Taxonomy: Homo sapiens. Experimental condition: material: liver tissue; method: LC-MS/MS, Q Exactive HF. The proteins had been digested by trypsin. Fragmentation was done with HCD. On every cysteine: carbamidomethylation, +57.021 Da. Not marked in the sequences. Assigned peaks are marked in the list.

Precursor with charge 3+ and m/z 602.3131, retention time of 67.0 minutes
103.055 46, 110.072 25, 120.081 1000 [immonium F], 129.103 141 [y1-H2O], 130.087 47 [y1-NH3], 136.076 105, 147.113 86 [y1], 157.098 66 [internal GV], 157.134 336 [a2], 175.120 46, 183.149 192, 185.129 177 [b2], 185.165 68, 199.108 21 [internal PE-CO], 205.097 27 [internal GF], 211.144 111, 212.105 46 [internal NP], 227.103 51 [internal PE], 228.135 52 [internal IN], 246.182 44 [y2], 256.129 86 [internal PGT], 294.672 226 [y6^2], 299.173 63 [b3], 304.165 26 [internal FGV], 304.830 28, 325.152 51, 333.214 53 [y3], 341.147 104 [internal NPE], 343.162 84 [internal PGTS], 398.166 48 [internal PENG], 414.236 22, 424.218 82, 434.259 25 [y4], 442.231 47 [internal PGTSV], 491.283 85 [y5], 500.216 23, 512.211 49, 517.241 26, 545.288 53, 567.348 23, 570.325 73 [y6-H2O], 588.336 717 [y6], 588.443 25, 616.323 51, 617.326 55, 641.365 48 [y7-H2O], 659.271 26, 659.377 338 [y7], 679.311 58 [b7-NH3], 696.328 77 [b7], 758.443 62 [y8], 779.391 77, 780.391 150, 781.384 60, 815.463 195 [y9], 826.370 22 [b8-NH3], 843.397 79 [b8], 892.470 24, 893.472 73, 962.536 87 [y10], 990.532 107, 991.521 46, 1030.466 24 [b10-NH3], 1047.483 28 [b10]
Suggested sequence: AINPENGFFGVAPGTSVK
Confidence: 99%
Other possibilities: none in contention
Modifications: none; Calculated mass: 1803.9155 Da; Intensity explained: 74%; From protein: Phosphoenolpyruvate carboxykinase, cytosolic [GTP] (PCK1, P35558); Protein positions: 325-342; Species: Homo sapiens; Stretches of unproven order: A1-I2, P4-G7